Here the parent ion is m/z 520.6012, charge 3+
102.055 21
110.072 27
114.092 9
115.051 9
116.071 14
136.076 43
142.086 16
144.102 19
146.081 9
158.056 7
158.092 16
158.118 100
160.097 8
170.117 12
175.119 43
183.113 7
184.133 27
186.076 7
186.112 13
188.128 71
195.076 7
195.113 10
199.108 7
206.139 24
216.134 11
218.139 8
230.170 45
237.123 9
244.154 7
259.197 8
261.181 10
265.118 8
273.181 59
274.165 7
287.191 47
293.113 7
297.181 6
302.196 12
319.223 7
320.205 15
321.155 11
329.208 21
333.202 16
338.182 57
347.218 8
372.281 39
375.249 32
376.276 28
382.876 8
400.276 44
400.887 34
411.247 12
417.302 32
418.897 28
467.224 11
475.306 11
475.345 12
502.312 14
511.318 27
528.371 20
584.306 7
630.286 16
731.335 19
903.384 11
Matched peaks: 175.119 y(1)+ +R, 338.182 y(2)+ +Y, 467.224 y(3)+ +E, 630.286 y(4)+ +Y, 731.335 y(5)+ +T, 903.384 y(7)+ +GD, 528.371 b(3)+ +GLK[TMT6plex], 329.208 b(4)++ +E, 158.092 y(1)-NH3+, 321.155 y(2)-NH3+, 320.205 b(4)-H2O++, 102.055 immonium E, 136.076 immonium Y, 230.170 whole tag
Assignment: GLK[TMT6plex]EGDTYEYR
Certainty: 99%
Modified residues: a TMT 6/10/11-plex tag on K3 | Precursor mass error: -0.8 ppm | Intensity explained: 27% | From protein: Titin (Ttn, A2ASS6) | Protein positions: 18569-18579 | Taxon: Mus musculus

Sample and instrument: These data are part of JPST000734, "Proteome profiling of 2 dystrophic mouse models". Species of origin: Mus musculus. Sample details: strain: C57BL/6 background; material: tibialis anterior muscle; health: mixed: healthy and Duchenne muscular dystrophy models; multiplexed genotypes: wild type, mdx, mdx52 (3 mice each); fraction: IEF fraction 59. Proteins were proteolysed with trypsin. Which instrument and fragmentation? Q Exactive and HCD.